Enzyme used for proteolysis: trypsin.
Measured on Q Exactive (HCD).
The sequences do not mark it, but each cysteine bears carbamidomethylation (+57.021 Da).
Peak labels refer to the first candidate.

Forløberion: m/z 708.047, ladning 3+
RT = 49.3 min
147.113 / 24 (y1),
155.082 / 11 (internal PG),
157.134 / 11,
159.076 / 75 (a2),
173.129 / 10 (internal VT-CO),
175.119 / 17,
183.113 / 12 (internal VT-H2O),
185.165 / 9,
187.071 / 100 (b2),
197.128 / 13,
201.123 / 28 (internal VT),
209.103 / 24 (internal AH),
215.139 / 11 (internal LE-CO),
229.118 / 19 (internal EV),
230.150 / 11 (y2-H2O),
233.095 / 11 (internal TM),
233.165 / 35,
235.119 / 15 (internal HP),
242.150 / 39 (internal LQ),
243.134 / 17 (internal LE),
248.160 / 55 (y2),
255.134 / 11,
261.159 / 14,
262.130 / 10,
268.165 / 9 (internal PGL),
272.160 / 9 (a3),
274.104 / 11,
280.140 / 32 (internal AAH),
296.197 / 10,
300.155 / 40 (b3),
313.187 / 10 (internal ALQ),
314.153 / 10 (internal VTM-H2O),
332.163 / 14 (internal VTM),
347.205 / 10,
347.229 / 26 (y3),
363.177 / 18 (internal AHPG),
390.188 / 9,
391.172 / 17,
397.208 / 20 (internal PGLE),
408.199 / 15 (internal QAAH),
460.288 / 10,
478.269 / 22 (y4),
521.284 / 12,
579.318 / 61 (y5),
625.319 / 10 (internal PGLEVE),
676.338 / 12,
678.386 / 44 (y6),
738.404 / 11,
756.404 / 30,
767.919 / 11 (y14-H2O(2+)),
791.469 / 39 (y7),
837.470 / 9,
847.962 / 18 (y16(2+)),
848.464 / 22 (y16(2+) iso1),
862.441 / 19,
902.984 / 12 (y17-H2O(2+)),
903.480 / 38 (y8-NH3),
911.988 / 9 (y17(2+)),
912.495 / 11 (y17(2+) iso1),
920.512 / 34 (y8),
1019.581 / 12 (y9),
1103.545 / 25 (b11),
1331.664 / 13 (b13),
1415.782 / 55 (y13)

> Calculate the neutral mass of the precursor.
Taking the proton mass 1.00728 off the m/z and then multiplying by 3 gives 2121.119 Da.

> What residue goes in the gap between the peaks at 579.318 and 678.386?
It works out to 99.068, which fits valine (V) (residue mass 99.068).

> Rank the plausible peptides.
DALQAAHPGLEVELVTMVTK
Reliability: 99%

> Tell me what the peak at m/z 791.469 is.
At m/z 791.469 the ion is y7, which denotes the last 7 residues (LVTMVTK), charge 1+.

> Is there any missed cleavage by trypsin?
The peptide contains none.

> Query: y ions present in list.
y1, y2, y3, y4, y5, y6, y7, y8, y9, y13, y16 and y17.